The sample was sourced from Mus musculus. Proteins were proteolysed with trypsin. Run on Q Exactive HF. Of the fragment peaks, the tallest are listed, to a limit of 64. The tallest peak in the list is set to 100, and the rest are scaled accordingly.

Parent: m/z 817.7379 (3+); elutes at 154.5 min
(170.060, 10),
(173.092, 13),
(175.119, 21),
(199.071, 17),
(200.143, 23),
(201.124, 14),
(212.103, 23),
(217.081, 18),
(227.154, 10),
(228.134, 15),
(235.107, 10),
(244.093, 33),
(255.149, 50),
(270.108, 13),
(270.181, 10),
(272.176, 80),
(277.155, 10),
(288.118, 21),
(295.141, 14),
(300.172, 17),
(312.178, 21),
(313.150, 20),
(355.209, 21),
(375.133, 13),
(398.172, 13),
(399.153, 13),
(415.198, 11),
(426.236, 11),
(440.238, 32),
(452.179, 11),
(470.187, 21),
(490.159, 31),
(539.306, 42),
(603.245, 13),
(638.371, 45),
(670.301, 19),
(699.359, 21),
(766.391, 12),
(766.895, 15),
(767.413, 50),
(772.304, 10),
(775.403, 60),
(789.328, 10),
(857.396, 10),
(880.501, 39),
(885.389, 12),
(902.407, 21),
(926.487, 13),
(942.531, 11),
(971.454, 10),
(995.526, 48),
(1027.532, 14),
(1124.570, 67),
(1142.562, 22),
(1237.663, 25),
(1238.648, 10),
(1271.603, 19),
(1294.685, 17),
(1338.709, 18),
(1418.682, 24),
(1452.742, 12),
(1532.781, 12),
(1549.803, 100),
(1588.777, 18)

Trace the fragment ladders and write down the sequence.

The 3+ precursor ion, m/z 817.7379, has neutral mass 2450.192 Da.

y ladder, read from the C-terminal end, beginning with water plus a proton (19.018):
y1 175.119: +156.101 = R
y2 312.178: +137.059 = H
y3 440.238: +128.060 = Q
y4 539.306: +99.068 = V
y5 638.371: +99.065 = V
y6 767.413: +129.042 = E
y7 880.501: +113.088 = L/I
y8 995.526: +115.025 = D
y9 1124.570: +129.044 = E
y10 1237.663: +113.093 = L/I
y11 1338.709: +101.046 = T
y12 1452.742: +114.033 = N
y13 1549.803: +97.061 = P
Intact peptide (MH+) less the final y ion: 901.40 = an unresolved gap

b series (read from the N-terminus; start 1.007, a proton):
b2 300.172: +299.165 = a gap, perhaps L/I + W
b3 415.198: +115.026 = D
b 789.328: +374.130 = an unresolved gap
b 902.407: +113.079 = L/I

Result: [gap 299.165]D[gap 374.130]LPNTLEDLEVVQHR, incomplete where a mass is shown. I and L are not distinguished.

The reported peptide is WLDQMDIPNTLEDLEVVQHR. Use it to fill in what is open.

299.165 Da is WL, whose residues add up to 299.163.
374.130 Da is QMD, whose residues add up to 374.126.
The whole peptide comes to 2450.190 Da, against 2450.192 measured.

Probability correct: 0.99
Ions assigned:
175.119 y_1
212.103 int PN
228.134 int VQ
244.093 int DQ
272.176 a_2
295.141 int PNT-H2O
300.172 b_2
312.178 y_2
313.150 int PNT
375.133 int DQM
415.198 b_3
426.236 int IPNT
440.238 y_3
490.159 int DQMD
539.306 y_4
638.371 y_5
670.301 int PNTLED
766.391 y_13-H2O²⁺
766.895 y_13-NH3²⁺
767.413 y_6
772.304 b_6-NH3
775.403 y_13²⁺
789.328 b_6
880.501 y_7
885.389 b_7-NH3
902.407 b_7
995.526 y_8
1124.570 y_9
1237.663 y_10
1338.709 y_11
1452.742 y_12
1532.781 y_13-NH3
1549.803 y_13